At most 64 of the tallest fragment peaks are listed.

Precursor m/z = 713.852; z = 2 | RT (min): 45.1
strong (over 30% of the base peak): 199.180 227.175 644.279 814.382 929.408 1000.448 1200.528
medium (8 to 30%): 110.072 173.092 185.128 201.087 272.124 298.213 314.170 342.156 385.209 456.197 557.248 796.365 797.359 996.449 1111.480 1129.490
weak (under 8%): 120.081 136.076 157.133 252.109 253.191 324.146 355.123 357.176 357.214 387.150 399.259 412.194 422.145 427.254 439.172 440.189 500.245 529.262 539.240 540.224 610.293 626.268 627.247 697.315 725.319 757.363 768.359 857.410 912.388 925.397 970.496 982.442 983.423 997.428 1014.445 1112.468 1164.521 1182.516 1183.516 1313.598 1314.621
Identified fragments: 342.156 -> y2, 456.197 -> y3, 557.248 -> y4, 644.279 -> y5, 757.363 -> y6, 814.382 -> y7, 929.408 -> y8, 1000.448 -> y9, 1129.490 -> y10, 1200.528 -> y11, 227.175 -> b2, 298.213 -> b3, 427.254 -> b4, 324.146 -> y2-H2O, 439.172 -> y3-NH3, 539.240 -> y4-H2O, 540.224 -> y4-NH3, 626.268 -> y5-H2O, 627.247 -> y5-NH3, 797.359 -> y7-NH3, 912.388 -> y8-NH3, 982.442 -> y9-H2O, 983.423 -> y9-NH3, 1111.480 -> y10-H2O, 1112.468 -> y10-NH3, 1182.516 -> y11-H2O, 199.180 -> a2, 399.259 -> a4, 157.133 -> internal-LA-CO, 173.092 -> internal-AE-CO, 185.128 -> internal-LA, 201.087 -> internal-AE, 252.109 -> internal-NH, 272.124 -> internal-AEA, 314.170 -> internal-LAE, 357.176 -> internal-ADGL, 385.209 -> internal-LAEA, 387.150 -> internal-AEAD, 440.189 -> internal-STNH, 110.072 -> H immonium, 1183.516 -> y11-H2O isotope
Suggested sequence: ILAEADGLSTNHW (prob. 99%)
Formula: C63H95N17O21 | Calculated mass: 1425.6888 Da | Share of listed intensity explained: 89% | Cleavages seen: 10 of 12 | Protein match: N-acetyl-D-glucosamine kinase (NAGK, Q9UJ70) | Residues: 26-38 | Protein's organism: Homo sapiens

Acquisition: The sample derives from Homo sapiens. Peptide fragmentation: HCD.